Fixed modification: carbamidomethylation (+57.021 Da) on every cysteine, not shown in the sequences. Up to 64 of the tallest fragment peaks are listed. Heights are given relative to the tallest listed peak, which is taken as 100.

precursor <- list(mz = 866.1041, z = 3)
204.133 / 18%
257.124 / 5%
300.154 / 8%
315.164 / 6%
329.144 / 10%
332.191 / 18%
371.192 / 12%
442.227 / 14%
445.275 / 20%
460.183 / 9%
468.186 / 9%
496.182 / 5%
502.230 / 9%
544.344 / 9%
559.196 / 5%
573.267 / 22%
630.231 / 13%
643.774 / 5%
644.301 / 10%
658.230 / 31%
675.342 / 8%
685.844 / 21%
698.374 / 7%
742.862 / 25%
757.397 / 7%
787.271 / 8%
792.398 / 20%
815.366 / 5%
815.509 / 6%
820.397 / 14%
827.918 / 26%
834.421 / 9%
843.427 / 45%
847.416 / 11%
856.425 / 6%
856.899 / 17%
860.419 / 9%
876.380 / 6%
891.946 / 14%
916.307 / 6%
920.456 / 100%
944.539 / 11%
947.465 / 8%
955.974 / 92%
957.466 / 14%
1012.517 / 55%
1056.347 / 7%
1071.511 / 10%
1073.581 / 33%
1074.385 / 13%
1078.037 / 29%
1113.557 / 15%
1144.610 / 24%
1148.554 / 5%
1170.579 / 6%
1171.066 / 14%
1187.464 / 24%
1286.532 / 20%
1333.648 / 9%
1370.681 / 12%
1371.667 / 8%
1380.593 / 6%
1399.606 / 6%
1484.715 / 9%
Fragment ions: y8 = 860.419, y12 = 1370.681, y12 2+ = 685.844, y13 +N = 1484.715, y13 2+ = 742.862, y14 2+ +V = 792.398, y15 2+ +A = 827.918, y16 2+ +Q = 891.946, y17 2+ +G = 920.456, y18 2+ +A = 955.974, y19 2+ +L = 1012.517, y20 2+ +M = 1078.037, y21 2+ +A = 1113.557, y22 2+ +D = 1171.066, b4 = 371.192, b5 +A = 442.227, b6 +M = 573.267, b8 +LA = 757.397, y18-NH3 2+ = 947.465, int(AGQ) = 257.124, int(ALD) = 300.154
Top candidate: AALDAMLAGQAVNPEQRPSVGCNVK (confidence 0.99)
Modified residues: only the fixed ones
Molecular formula: C108H182N34O36S2
Intensity explained: 50%
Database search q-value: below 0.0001
Observed mass: 2595.290 Da
Stretches of unproven order: A1-L3, P14-R17, P18-K25

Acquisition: Conditions of this sample: organism: Synechococcus; treatment: cyanophage infection. Protein cleavage by trypsin. The spectra come from Q Exactive, and fragmentation was by HCD.